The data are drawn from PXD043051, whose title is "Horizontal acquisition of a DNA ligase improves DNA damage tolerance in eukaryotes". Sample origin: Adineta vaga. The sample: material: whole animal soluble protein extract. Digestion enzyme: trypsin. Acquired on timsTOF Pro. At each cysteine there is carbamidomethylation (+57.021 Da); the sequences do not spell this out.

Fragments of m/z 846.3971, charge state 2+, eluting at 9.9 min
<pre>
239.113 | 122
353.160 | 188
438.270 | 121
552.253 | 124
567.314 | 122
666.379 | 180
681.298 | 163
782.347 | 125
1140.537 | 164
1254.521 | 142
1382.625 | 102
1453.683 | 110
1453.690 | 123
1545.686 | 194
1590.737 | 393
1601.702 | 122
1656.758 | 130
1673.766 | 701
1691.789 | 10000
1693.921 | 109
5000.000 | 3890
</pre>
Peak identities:
m/z 438.270: y(3)+ +KYK
m/z 567.314: y(4)+ +E
m/z 666.379: y(5)+ +V
m/z 1140.537: y(9)+
m/z 1453.683: y(12)+ +NAQ
m/z 1590.737: y(13)+ +H
m/z 239.113: b(2)+ +TH
m/z 353.160: b(3)+ +N
m/z 552.253: b(5)+ +AQ
m/z 681.298: b(6)+ +E
m/z 782.347: b(7)+ +T
m/z 1254.521: b(11)+
m/z 1382.625: b(12)+ +K
m/z 1545.686: b(13)+ +Y
m/z 1691.789: parent+
Suggested sequence: THNAQETEDVEKYK
ID confidence: 90%
Modified residues: none | Elemental formula: C71H110N20O28 | Theoretical neutral mass: 1690.7798 Da | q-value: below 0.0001 | Residues the ladder does not order: A4-Q5, E8-D9